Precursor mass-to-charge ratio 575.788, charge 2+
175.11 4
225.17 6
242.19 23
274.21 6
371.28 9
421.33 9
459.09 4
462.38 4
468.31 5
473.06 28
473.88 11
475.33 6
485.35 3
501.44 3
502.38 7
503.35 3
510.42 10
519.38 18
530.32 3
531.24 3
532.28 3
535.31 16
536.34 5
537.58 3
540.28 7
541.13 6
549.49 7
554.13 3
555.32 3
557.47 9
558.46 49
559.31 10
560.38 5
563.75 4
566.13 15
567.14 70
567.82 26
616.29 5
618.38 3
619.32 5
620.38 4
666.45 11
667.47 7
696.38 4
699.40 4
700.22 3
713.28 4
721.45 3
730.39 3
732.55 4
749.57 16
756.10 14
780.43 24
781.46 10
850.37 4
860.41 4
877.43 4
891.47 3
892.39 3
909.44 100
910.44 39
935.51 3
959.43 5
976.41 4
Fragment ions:
mz,ion
175.11,y1
225.17,b2-NH3
242.19,b2
274.21,y2
371.28,b3
421.33,y3
468.31,b4-NH3
485.35,b4
510.42,y8-H2O^2+
519.38,y8^2+
535.31,y4
536.34,y4 isotope
567.14,p-H2O^2+
616.29,b5
666.45,y5
713.28,b6-NH3
730.39,b6
780.43,y6
781.46,y6 isotope
860.41,b7-NH3
877.43,b7
891.47,y7-H2O
909.44,y7
910.44,y7 isotope
959.43,b8-NH3
976.41,b8
Peptide matches:
#1 LQENMNFVR (0.99)
Calculated mass: 1149.5601 Da; Explained intensity: 57%; Cleavages seen: 8 of 8; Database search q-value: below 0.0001; Neutral mass: 1149.561 Da

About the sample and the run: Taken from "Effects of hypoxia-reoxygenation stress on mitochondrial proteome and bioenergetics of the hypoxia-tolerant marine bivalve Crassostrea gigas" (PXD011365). This one is from Magallana gigas. Conditions of this sample: material: gill mitochondria; extract: phosphoprotein-enriched mitochondrial proteins. The protease here was trypsin. The method of fragmentation was CID. Fragment masses are of low resolution, good to about 0.5 m/z.